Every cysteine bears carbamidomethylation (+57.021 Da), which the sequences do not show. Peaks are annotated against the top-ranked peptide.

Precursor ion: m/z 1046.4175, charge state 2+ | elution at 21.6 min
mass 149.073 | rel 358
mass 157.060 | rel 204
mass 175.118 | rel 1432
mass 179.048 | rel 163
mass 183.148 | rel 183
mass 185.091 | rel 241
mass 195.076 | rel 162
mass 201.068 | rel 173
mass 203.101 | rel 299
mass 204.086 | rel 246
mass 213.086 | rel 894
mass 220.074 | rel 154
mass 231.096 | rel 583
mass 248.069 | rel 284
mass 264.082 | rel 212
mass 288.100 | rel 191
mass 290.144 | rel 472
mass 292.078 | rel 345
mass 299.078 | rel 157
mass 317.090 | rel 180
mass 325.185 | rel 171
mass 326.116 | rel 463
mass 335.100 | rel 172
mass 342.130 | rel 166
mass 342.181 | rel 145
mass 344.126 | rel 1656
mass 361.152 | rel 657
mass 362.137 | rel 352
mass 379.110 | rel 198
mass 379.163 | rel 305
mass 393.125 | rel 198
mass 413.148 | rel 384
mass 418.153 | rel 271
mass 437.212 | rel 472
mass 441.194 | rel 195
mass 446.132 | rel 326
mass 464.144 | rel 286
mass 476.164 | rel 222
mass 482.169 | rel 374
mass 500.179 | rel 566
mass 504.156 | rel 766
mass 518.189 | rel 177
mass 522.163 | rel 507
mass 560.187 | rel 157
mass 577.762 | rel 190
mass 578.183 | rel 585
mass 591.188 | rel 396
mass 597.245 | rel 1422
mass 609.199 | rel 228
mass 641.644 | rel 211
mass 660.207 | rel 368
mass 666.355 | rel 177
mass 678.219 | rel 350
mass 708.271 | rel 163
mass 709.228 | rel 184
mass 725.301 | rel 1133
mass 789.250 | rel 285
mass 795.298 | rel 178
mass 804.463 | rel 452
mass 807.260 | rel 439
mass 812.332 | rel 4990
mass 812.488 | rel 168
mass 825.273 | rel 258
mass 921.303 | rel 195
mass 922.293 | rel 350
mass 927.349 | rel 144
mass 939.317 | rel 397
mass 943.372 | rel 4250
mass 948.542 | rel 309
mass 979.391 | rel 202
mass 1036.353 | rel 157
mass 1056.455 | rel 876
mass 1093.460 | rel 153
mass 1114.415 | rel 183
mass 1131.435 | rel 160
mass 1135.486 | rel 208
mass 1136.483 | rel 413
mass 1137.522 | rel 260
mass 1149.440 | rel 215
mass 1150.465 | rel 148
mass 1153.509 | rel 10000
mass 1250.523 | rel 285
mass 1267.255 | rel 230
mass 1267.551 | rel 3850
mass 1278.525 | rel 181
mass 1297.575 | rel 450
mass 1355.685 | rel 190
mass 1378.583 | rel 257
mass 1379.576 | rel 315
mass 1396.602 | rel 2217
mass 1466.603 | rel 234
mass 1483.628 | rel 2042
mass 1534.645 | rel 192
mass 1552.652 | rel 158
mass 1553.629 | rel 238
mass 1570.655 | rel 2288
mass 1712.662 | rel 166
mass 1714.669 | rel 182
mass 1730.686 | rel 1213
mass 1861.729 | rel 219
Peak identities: {"y_1": 175.118, "a_2": 203.101, "b_2-18": 213.086, "int CS-28": 220.074, "b_2": 231.096, "int CS": 248.069, "int MC-28": 264.082, "y_2": 290.144, "int MC": 292.078, "int CSS-18": 317.090, "int NPI": 325.185, "int CSS": 335.100, "int PIM": 342.181, "b_3-18": 344.126, "b_3": 362.137, "int MCS": 379.110, "int TMC": 393.125, "int SSEN": 418.153, "y_3": 437.212, "int CSSE": 464.144, "b_4-18": 504.156, "b_4": 522.163, "b_5-18": 591.188, "y_4": 597.245, "b_5": 609.199, "b_6-18": 678.219, "y_5-17": 708.271, "y_5": 725.301, "y_6-17": 795.298, "b_7-18": 807.260, "y_6": 812.332, "b_7": 825.273, "b_8-18": 921.303, "b_8-17": 922.293, "b_8": 939.317, "y_7": 943.372, "y_8": 1056.455, "b_10-18": 1131.435, "y_9-17": 1136.483, "b_10": 1149.440, "y_9": 1153.509, "y_10-17": 1250.523, "y_10": 1267.551, "y_11-18": 1378.583, "y_11-17": 1379.576, "y_11": 1396.602, "y_12-17": 1466.603, "y_12": 1483.628, "y_13-18": 1552.652, "y_13-17": 1553.629, "y_13": 1570.655, "y_14-18": 1712.662, "y_14": 1730.686, "y_15": 1861.729}
Peptide: ETMCSSENPIMSQCFDR
Confidence: very high
PTMs: only the fixed ones
Formula: C82H130N24O32S4
Mass error: +1.8 ppm
Cleavages seen: 15 of 16
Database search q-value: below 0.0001
Observed mass: 2090.820 Da
Stretches of unproven order: E1-T2

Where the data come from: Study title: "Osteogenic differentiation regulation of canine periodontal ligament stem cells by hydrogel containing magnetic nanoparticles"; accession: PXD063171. The material is from Canis lupus lupus. Recorded for this sample: material: periodontal ligament stem cells. The digesting enzyme was trypsin. The mass spectrometer used for acquisition was Q Exactive.